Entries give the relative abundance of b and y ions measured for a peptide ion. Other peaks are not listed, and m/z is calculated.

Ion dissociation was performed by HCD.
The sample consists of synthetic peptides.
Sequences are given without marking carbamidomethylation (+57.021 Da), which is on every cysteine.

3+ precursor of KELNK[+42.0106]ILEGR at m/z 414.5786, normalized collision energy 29
175.119 80 y1
232.140 270 y2
237.637 30 y4^2
258.145 10 b2
328.192 270 b5^2
361.183 360 y3
371.229 50 b3
474.267 999 y4
485.272 50 b4
587.351 190 y5
655.377 330 b5
768.461 70 b6

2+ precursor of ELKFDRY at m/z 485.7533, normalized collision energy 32
182.081 50 y1
243.134 20 b2
338.182 180 y2
364.690 220 y5^2
395.216 290 b6^2
421.232 60 y6^2
453.209 250 y3
600.278 999 y4
728.373 500 y5
789.425 30 b6
841.457 30 y6

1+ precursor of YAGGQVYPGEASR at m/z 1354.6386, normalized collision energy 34
175.119 791 y1
333.188 973 y3
477.209 558 b5
576.278 467 b6
616.305 999 y6
739.341 272 b7
779.368 454 y7
878.437 195 y8
1120.538 208 y11

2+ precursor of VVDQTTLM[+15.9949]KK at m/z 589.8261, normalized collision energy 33
147.113 200 y1
199.144 430 b2
275.208 150 y2
314.171 130 b3
422.243 160 y3
433.244 110 y7^2
490.758 400 y8^2
535.327 130 y4
540.292 270 y9^2
636.375 290 y5
737.423 380 y6
865.481 180 y7
980.508 999 y8
1079.577 60 y9

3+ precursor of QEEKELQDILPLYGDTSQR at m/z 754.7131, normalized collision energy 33
175.119 40 y1
258.108 30 b2
387.151 10 b3
390.210 20 y3
491.257 190 y4
500.733 160 b8^2
518.757 250 y9^2
557.275 60 b9^2
575.299 30 y10^2
606.284 60 y5
644.289 10 b5
662.343 10 b11^2
663.306 280 y6
757.373 40 b6
826.369 490 y7
885.431 20 b7
886.441 10 b15^2
939.453 140 y8
1000.458 120 b8
1036.506 999 y9
1113.542 70 b9
1149.590 60 y10
1226.626 40 b10

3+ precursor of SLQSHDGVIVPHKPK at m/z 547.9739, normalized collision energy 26
147.113 67 y1
201.123 133 b2
244.166 67 y2
255.163 22 y4^2
303.690 488 y5^2
329.182 44 b3
353.224 111 y6^2
372.261 67 y3
409.766 44 y7^2
412.698 67 b8^2
469.241 155 b9^2
509.319 67 y4
518.775 67 b10^2
553.273 22 b5
606.372 999 y5
613.854 89 y11^2
657.370 266 y12^2
668.300 22 b6
699.878 67 b13^2
705.441 133 y6
721.399 333 y13^2
725.321 22 b7
818.525 44 y7
824.390 422 b8
937.474 533 b9
1036.542 200 b10

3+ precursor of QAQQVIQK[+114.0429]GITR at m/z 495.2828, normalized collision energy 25
175.119 60 y1
200.103 110 b2
276.167 200 y2
328.162 130 b3
344.709 599 y5^2
389.251 120 y3
408.738 420 y6^2
446.272 999 y4
456.220 90 b4
465.280 669 y7^2
514.814 280 y8^2
555.289 250 b5
578.844 160 y9^2
642.873 130 y10^2
668.373 80 b6
678.391 80 y11^2
688.410 609 y5
796.431 40 b7
816.469 480 y6
929.553 170 y7
1028.621 40 y8

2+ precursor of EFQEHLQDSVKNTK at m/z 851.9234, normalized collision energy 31
147.113 143 y1
248.160 375 y2
277.118 89 b2
362.203 999 y3
405.177 214 b3
490.298 535 y4
534.219 125 b4
585.317 392 y10^2
589.367 71 y5
649.839 196 y11^2
671.278 589 b5
676.399 518 y6
713.868 339 y12^2
728.347 357 b12^2
778.871 375 b13^2
784.362 606 b6
787.402 410 y13^2
791.426 392 y7
912.421 232 b7
919.484 553 y8
1027.448 482 b8
1032.568 749 y9
1114.480 143 b9
1169.627 624 y10
1213.548 285 b10
1298.670 339 y11
1341.643 214 b11

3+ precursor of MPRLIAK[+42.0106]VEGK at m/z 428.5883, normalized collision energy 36
147.113 300 y1
193.104 10 b3^2
204.134 999 y2
249.646 30 b4^2
301.679 10 y5^2
333.177 380 y3
385.202 270 b3
432.245 400 y4
498.286 280 b4
528.332 30 y9^2
576.859 470 y10^2
602.351 150 y5
611.370 130 b5
673.388 180 y6
682.407 150 b6
852.512 90 b7
899.556 30 y8